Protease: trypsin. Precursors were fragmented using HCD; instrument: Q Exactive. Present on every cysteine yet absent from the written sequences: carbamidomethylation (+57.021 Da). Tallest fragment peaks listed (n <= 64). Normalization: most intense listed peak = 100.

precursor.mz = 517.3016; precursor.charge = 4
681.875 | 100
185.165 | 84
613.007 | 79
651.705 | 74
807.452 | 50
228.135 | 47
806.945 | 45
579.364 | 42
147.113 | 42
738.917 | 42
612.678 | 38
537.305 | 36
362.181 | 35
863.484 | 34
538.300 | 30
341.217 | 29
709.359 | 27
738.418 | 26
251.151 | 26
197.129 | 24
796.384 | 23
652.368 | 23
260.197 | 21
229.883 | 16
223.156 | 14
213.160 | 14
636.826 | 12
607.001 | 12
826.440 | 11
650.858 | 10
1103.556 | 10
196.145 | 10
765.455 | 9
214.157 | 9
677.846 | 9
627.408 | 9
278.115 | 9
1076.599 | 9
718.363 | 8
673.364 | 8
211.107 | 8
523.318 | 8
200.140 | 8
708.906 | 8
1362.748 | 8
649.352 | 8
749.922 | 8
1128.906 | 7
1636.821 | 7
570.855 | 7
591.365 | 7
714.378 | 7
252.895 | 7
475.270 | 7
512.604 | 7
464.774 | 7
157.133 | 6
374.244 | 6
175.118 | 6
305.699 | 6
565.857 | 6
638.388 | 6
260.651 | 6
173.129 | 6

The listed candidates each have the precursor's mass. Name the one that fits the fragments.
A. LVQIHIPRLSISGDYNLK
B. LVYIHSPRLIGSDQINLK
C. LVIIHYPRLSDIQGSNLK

A = LVQIHIPRLSISGDYNLK. Matched b and y ions by option: 18 for A, 5 for B and 5 for C.

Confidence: 0.99
Interpreted peaks: 147.113 -> y1, 260.197 -> y2, 374.244 -> y3, 537.305 -> y4, 709.359 -> y6, 796.384 -> y7, 1362.748 -> y12, 681.875 -> y12++, 738.418 -> y13++, 806.945 -> y14++, 538.300 -> y14+++, 863.484 -> y15++, 651.705 -> y17+++, 213.160 -> b2, 341.217 -> b3, 591.365 -> b5, 579.364 -> b10++, 765.455 -> b14++, 673.364 -> y12-NH3++, 570.855 -> b10-NH3++, 185.165 -> a2, 200.140 -> int VQ-CO, 223.156 -> int IH-CO, 228.135 -> int VQ, 251.151 -> int IH, 278.115 -> int YN, 738.917 -> y13++ iso1, 807.452 -> y14++ iso1